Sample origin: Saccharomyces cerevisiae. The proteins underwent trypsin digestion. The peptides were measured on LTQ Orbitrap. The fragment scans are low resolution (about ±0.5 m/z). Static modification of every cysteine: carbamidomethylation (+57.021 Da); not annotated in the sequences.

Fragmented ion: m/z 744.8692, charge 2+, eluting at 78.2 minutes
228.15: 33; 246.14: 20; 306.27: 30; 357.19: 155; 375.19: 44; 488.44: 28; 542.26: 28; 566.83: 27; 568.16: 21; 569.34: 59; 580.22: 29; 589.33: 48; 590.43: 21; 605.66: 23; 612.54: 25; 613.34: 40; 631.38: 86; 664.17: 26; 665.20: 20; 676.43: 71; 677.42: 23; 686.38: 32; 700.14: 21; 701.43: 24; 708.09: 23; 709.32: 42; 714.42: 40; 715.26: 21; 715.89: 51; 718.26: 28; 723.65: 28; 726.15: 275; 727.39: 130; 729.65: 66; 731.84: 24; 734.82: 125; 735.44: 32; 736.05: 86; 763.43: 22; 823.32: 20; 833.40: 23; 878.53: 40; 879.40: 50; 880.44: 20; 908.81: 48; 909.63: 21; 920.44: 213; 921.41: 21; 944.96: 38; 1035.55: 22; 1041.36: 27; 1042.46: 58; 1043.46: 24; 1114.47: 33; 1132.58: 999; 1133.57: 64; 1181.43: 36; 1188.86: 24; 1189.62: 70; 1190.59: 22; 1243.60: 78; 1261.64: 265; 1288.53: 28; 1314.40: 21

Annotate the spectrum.
246.14 [y2 +AR] | 375.19 [y3 +E] | 488.44 [y4 +I] | 589.33 [y5 +T] | 676.43 [y6 +S] | 920.44 [y8 +PF] | 1035.55 [y9 +D] | 1132.58 [y10 +P] | 566.83 [y10^2] | 1261.64 [y11 +E] | 631.38 [y11^2] | 357.19 [b3 +VQE] | 569.34 [b5 +PD] | 1114.47 [b10] | 590.43 [y5 isotope] | 677.42 [y6 isotope] | 921.41 [y8 isotope] | 1133.57 [y10 isotope]

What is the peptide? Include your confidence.
VQEPDPFSTIEAR
Match confidence: 99%
Close rivals: none